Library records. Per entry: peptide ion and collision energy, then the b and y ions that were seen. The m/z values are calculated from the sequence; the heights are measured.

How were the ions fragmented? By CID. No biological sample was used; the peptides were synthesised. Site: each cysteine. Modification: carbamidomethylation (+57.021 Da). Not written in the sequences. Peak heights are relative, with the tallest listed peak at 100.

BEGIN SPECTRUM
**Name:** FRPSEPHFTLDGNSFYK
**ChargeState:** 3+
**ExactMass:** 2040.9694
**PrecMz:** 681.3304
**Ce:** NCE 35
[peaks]
244.634/1.0 b4 2+
304.177/3.0 b2
310.176/3.0 y2
426.212/23.0 b7 2+
488.262/1.0 b4
499.746/19.0 b8 2+
544.277/2.0 y4
550.270/15.0 b9 2+
596.288/3.0 y10 2+
606.812/3.0 b10 2+
617.304/93.0 b5
658.320/3.0 y5
664.817/24.0 y11 2+
692.836/1.0 b12 2+
713.344/100.0 y12 2+
714.357/26.0 b6
715.341/17.0 y6
749.857/1.0 b13 2+
777.865/2.0 y13 2+
793.373/2.0 b14 2+
830.368/17.0 y7
851.416/7.0 b7
866.908/8.0 b15 2+
869.907/7.0 y15 2+
943.452/12.0 y8
948.439/6.0 b16 2+
1044.500/22.0 y9
1191.568/14.0 y10
END SPECTRUM

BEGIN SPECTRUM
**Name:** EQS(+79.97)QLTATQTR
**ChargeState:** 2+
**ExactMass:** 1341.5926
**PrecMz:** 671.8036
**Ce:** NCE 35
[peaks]
258.108/2.0 b2
276.167/21.0 y2
404.225/36.0 y3
425.107/1.0 b3
505.273/100.0 y4
543.253/3.0 y9 2+
553.165/3.0 b4
576.310/77.0 y5
607.282/2.0 y10 2+
677.358/40.0 y6
767.297/1.0 b6
790.442/29.0 y7
838.334/3.0 b7
918.500/3.0 y8
939.382/3.0 b8
1067.441/2.0 b9
1085.499/6.0 y9
END SPECTRUM

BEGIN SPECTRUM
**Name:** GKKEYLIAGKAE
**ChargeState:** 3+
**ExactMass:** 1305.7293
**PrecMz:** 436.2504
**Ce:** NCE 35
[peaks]
157.613/1.0 b3 2+
186.124/9.0 b2
238.129/4.0 y5 2+
294.671/15.0 y6 2+
314.219/1.0 b3
347.193/3.0 y3
351.213/6.0 y7 2+
360.208/33.0 b6 2+
404.214/47.0 y4
416.750/87.0 b7 2+
443.261/3.0 b4
452.269/10.0 b8 2+
475.251/100.0 y5
544.827/4.0 b10 2+
561.314/13.0 y10 2+
580.345/4.0 b11 2+
588.335/26.0 y6
606.325/7.0 b5
701.419/2.0 y7
719.409/21.0 b6
832.493/2.0 b7
END SPECTRUM

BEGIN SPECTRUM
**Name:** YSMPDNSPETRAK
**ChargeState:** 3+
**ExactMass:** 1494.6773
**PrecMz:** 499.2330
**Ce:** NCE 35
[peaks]
251.103/8.0 b2
351.201/2.0 y6 2+
382.143/1.0 b3
451.738/5.0 y8 2+
475.299/1.0 y4
509.252/2.0 y9 2+
557.778/100.0 y10 2+
623.298/87.0 y11 2+
666.814/38.0 y12 2+
END SPECTRUM

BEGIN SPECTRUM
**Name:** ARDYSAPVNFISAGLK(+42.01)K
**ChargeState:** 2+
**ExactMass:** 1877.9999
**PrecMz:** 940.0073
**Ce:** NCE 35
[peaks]
317.218/28.0 y2
343.172/15.0 b3
430.302/13.0 y3
430.717/4.0 b8 2+
453.276/6.0 y8 2+
487.324/50.0 y4
506.236/7.0 b4
510.298/3.0 y9 2+
558.361/22.0 y5
559.832/6.0 y10 2+
561.272/13.0 b10 2+
593.268/12.0 b5
608.358/1.0 y11 2+
617.814/3.0 b11 2+
643.877/5.0 y12 2+
645.393/86.0 y6
661.330/8.0 b12 2+
664.305/80.0 b6
687.393/2.0 y13 2+
696.849/4.0 b13 2+
725.360/12.0 b14 2+
758.477/31.0 y7
761.358/7.0 b7
768.925/10.0 y14 2+
781.902/13.0 b15 2+
826.438/6.0 y15 2+
860.426/45.0 b8
866.954/14.0 b16 2+
904.489/16.0 y16 2+
905.545/26.0 y8
974.469/38.0 b9
1019.588/25.0 y9
1118.657/5.0 y10
1121.537/43.0 b10
1215.710/78.0 y11
1234.621/100.0 b11
1286.747/14.0 y12
1321.654/30.0 b12
1373.779/9.0 y13
1392.691/41.0 b13
1449.712/18.0 b14
1536.842/22.0 y14
1562.796/49.0 b15
1651.869/8.0 y15
1732.902/22.0 b16
END SPECTRUM

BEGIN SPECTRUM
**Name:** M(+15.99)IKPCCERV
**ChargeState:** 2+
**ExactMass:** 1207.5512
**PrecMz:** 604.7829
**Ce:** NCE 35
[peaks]
261.127/9.0 b2
274.187/3.0 y2
389.222/3.0 b3
410.676/10.0 y6 2+
474.723/22.0 y7 2+
531.265/3.0 y8 2+
546.243/13.0 b8 2+
563.261/10.0 y4
723.291/2.0 y5
820.344/100.0 y6
935.378/2.0 b7
948.439/11.0 y7
END SPECTRUM

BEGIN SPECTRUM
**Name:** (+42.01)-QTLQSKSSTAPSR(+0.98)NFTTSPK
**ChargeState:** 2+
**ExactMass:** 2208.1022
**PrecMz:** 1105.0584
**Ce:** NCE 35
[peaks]
331.198/1.0 y3
385.208/5.0 b3
432.245/1.0 y4
533.293/7.0 y5
568.291/2.0 y10 2+
586.301/2.0 b11 2+
600.299/13.0 b5
680.361/10.0 y6
697.849/2.0 y13 2+
728.394/3.0 b6
794.404/17.0 y7
805.413/1.0 y15 2+
815.426/10.0 b7
838.916/3.0 b15 2+
848.929/6.0 y16 2+
902.458/5.0 b8
912.958/6.0 y17 2+
951.489/3.0 y8
969.500/6.0 y18 2+
1003.505/8.0 b9
1020.024/13.0 y19 2+
1032.006/10.0 b19 2+
1038.521/13.0 y9
1074.543/66.0 b10
1135.574/100.0 y10
1206.611/29.0 y11
1258.627/2.0 b12
1307.659/10.0 y12
1394.691/20.0 y13
1481.723/25.0 y14
1529.755/2.0 b14
1609.818/6.0 y15
1696.850/2.0 y16
1824.909/3.0 y17
1878.919/3.0 b17
1965.951/4.0 b18
END SPECTRUM

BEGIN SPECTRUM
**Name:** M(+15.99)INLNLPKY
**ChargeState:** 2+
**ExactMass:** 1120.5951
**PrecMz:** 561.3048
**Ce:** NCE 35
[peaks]
182.081/2.0 y1
261.127/9.0 b2
310.176/8.0 y2
375.170/7.0 b3
407.229/100.0 y3
470.768/5.0 b8 2+
488.254/11.0 b4
520.313/17.0 y4
602.297/10.0 b5
634.356/14.0 y5
715.381/79.0 b6
747.440/9.0 y6
812.433/4.0 b7
861.483/36.0 y7
940.528/2.0 b8
974.567/2.0 y8
END SPECTRUM

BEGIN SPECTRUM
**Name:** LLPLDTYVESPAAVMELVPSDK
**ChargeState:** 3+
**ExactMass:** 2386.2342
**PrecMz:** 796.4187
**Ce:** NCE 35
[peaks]
262.140/2.9 y2
329.692/1.5 y6 2+
349.172/4.4 y3
437.312/2.9 b4
446.225/100.0 y4
459.734/5.9 y8 2+
509.268/2.9 y9 2+
544.786/2.9 y10 2+
545.293/52.9 y5
552.339/2.9 b5
628.831/7.3 y12 2+
653.387/4.4 b6
658.377/16.2 y6
672.347/8.8 y13 2+
736.869/14.7 y14 2+
786.403/19.1 y15 2+
787.420/74.9 y7
816.450/13.2 b7
867.935/2.9 y16 2+
915.519/13.2 b8
918.460/22.1 y8
975.972/2.9 y18 2+
1017.529/7.3 y9
1044.561/17.6 b9
1081.040/51.5 y20 2+
1088.566/4.4 y10
1131.593/7.3 b10
1137.582/2.9 y21 2+
1370.720/2.9 b13
1469.789/5.9 b14
END SPECTRUM

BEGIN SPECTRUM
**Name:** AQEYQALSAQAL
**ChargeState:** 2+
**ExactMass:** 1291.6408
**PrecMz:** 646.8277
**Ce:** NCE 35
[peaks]
200.103/2.0 b2
203.139/2.0 y2
329.146/2.0 b3
331.198/5.0 y3
402.235/11.0 y4
489.267/66.0 y5
492.209/7.0 b4
602.351/18.0 y6
620.267/20.0 b5
673.388/17.0 y7
691.305/15.0 b6
801.446/8.0 y8
804.389/100.0 b7
891.421/20.0 b8
962.458/7.0 b9
964.510/4.0 y9
1090.516/8.0 b10
1161.553/2.0 b11
END SPECTRUM

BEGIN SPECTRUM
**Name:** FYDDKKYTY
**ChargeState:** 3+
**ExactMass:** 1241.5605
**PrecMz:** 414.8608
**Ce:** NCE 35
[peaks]
182.081/9.0 y1
283.129/32.0 y2
311.139/15.0 b2
351.695/47.0 y5 2+
409.208/100.0 y6 2+
426.166/27.0 b3
466.722/59.0 y7 2+
480.727/1.0 b7 2+
531.251/8.0 b8 2+
541.193/13.0 b4
548.253/74.0 y8 2+
574.287/3.0 y4
END SPECTRUM